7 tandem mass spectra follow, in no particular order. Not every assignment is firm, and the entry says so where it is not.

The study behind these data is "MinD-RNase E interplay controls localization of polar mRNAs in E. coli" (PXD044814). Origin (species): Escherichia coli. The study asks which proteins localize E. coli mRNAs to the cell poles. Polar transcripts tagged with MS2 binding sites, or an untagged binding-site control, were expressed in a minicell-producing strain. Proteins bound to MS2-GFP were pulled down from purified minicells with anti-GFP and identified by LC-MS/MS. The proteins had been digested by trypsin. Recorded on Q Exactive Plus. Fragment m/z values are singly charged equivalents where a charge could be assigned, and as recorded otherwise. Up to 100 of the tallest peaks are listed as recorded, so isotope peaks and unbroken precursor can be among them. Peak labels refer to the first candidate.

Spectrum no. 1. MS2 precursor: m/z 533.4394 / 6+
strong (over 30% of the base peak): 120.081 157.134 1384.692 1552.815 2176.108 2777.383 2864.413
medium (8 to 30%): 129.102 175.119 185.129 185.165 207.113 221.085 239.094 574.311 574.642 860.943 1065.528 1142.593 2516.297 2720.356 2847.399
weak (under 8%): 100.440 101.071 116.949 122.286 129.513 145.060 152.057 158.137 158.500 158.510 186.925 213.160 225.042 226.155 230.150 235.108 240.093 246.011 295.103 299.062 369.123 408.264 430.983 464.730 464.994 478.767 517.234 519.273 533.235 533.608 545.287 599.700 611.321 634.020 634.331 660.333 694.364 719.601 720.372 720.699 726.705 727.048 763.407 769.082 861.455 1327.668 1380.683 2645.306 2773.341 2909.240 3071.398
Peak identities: 101.071 = imm Q | 120.081 = imm F | 145.060 = internal SG | 157.134 = a(2)+ | 158.137 = a(2)+ isotope | 175.119 = y(1)+ | 185.129 = b(2)+ | 207.113 = internal FS-CO | 226.155 = internal KP | 230.150 = internal TK | 235.108 = internal FS | 464.730 = y(7)++ | 574.311 = y(15)+++ | 574.642 = y(15)+++ isotope | 1327.668 = y(11)+ | 1552.815 = y(13)+ | 2176.108 = y(19)+ | 2516.297 = y(22)-H2O+ | 2645.306 = y(23)-H2O+ | 2720.356 = y(24)+ | 2777.383 = y(25)+ | 2847.399 = y(26)-NH3+ | 2864.413 = y(26)+
Candidate peptides: {"ALFSGGEETKPTEQPAPKAEAKPERQQDR": "90%"}

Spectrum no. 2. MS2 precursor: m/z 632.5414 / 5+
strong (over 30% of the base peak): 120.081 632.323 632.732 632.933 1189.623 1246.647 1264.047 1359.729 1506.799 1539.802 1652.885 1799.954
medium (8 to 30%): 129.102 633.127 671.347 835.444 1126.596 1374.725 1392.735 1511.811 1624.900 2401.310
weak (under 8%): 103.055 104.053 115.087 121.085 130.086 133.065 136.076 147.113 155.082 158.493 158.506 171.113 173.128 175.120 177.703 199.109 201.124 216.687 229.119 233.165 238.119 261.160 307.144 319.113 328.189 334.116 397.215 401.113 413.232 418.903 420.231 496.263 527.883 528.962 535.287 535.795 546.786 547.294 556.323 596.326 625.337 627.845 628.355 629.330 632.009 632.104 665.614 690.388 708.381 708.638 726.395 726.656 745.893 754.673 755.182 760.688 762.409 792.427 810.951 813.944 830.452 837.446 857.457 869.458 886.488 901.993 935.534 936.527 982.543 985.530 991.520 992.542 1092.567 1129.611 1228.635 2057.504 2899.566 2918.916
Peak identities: 120.081 = imm F | 121.085 = imm F isotope | 129.102 = y(1)-H2O+ | 130.086 = y(1)-NH3+ | 147.113 = y(1)+ | 155.082 = internal GP | 171.113 = internal GL | 199.109 = internal PT | 233.165 = internal FL-CO | 261.160 = internal FL | 307.144 = y(2)+ | 397.215 = y(11)+++ | 420.231 = y(3)+ | 496.263 = y(9)++ | 546.786 = y(10)++ | 556.323 = b(6)+ | 671.347 = b(7)+ | 985.530 = b(19)++ | 991.520 = y(9)+ | 1092.567 = y(10)+ | 1189.623 = y(11)+ | 1228.635 = y(12)-H2O+ | 1246.647 = y(12)+ | 1359.729 = y(13)+ | 1374.725 = b(14)-H2O+ | 1392.735 = b(14)+ | 1506.799 = y(14)+ | 1511.811 = a(15)+ | 1539.802 = b(15)+ | 1624.900 = a(16)+ | 1652.885 = b(16)+ | 1799.954 = b(17)+
Candidate peptides: {"SRAGLADPNRPIGSFLFLGPTGVGKTELC[+57.0215]K": "90%"}

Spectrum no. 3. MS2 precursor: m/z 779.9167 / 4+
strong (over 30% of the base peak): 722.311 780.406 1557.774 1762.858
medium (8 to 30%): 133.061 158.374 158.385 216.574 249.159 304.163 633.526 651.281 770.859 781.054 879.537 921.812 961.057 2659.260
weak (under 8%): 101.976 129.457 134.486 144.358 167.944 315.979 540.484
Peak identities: 304.163 = y(2)+ | 651.281 = y(5)+ | 722.311 = y(6)+ | 879.537 = b(18)++ | 961.057 = b(19)++
Candidate peptides: {"GIIAALGPDGKPSRIVVIYTTGSQATMDER": "60%"}

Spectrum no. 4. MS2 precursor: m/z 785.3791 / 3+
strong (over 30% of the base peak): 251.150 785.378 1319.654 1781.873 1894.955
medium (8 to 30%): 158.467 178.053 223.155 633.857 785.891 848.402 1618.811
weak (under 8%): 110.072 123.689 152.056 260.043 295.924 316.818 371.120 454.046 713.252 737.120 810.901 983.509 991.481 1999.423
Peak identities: 371.120 = b(4)-H2O+ | 785.378 = prec+++ | 983.509 = y(19)++ | 991.481 = y(10)+ | 1618.811 = y(16)+ | 1781.873 = y(17)+ | 1894.955 = y(18)+
Candidate peptides: {"EGSDAIYAGTREIAAGNTDLSSR": "60%"}

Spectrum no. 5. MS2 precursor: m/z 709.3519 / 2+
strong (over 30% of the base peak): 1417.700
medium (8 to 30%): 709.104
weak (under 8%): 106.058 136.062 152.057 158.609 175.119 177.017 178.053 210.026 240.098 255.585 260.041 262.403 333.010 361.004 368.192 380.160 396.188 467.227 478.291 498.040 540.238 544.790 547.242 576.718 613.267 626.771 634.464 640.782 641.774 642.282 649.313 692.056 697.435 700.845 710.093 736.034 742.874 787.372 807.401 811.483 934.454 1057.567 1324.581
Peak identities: 175.119 = y(1)+ | 240.098 = b(2)+ | 368.192 = a(4)+ | 396.188 = b(4)+ | 467.227 = b(5)+ | 478.291 = y(3)+ | 700.845 = prec-NH3++ | 787.372 = y(6)-NH3+ | 934.454 = y(7)-NH3+ | 1417.700 = prec+
Candidate peptides: {"[-17.0265]-QQGVAFPNDFRR": "90%"}

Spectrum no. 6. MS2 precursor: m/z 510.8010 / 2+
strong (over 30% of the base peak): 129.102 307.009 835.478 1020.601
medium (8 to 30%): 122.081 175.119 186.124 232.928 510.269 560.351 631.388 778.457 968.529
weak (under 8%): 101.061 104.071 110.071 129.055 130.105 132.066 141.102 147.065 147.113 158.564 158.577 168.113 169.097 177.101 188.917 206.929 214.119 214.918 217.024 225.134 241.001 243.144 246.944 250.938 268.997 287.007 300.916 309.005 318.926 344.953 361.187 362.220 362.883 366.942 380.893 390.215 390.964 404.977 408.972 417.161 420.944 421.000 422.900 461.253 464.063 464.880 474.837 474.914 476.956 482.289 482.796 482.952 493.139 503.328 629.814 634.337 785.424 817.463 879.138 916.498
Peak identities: 168.113 = b(2)-H2O+ | 169.097 = b(2)-NH3+ | 175.119 = y(1)+ | 186.124 = b(2)+ | 225.134 = b(3)-H2O+ | 243.144 = b(3)+ | 362.220 = a(4)+ | 390.215 = b(4)+ | 461.253 = b(5)+ | 482.289 = y(9)++ | 503.328 = y(4)+ | 560.351 = y(5)+ | 631.388 = y(6)+ | 778.457 = y(7)+ | 817.463 = y(8)-H2O+ | 835.478 = y(8)+ | 1020.601 = prec+
Candidate peptides: {"GKGFAGTVKR": "99%"}

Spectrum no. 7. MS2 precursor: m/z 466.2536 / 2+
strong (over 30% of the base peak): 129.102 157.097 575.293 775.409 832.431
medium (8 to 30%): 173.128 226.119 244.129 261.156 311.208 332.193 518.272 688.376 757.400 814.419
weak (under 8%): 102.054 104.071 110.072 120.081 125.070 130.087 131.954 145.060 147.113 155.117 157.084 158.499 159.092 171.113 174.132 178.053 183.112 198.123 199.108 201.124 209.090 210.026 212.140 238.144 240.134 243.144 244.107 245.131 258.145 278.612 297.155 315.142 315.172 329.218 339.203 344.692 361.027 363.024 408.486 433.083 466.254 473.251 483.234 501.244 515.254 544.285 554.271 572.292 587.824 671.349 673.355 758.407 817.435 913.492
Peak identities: 129.102 = a(2)+ | 130.087 = y(1)-NH3+ | 145.060 = internal GS | 147.113 = y(1)+ | 157.097 = b(2)+ | 159.092 = imm W | 171.113 = internal LG | 173.128 = internal SL-CO | 174.132 = internal SL-CO isotope | 183.112 = internal SL-H2O | 201.124 = internal SL | 226.119 = b(3)-H2O+ | 240.134 = internal GSL-H2O | 243.144 = y(2)-H2O+ | 244.107 = internal GW | 244.129 = b(3)+ | 245.131 = b(3)+ isotope | 258.145 = internal GSL | 261.156 = y(2)+ | 332.193 = y(3)+ | 339.203 = b(4)-H2O+ | 344.692 = y(6)++ | 466.254 = prec++ | 501.244 = y(4)-NH3+ | 518.272 = y(4)+ | 575.293 = y(5)+ | 671.349 = b(7)+ | 688.376 = y(6)+ | 757.400 = y(7)-H2O+ | 758.407 = y(7)-H2O+ isotope | 775.409 = y(7)+ | 814.419 = y(8)-H2O+ | 832.431 = y(8)+
Candidate peptides: {"VGSLGWANK": "99%"}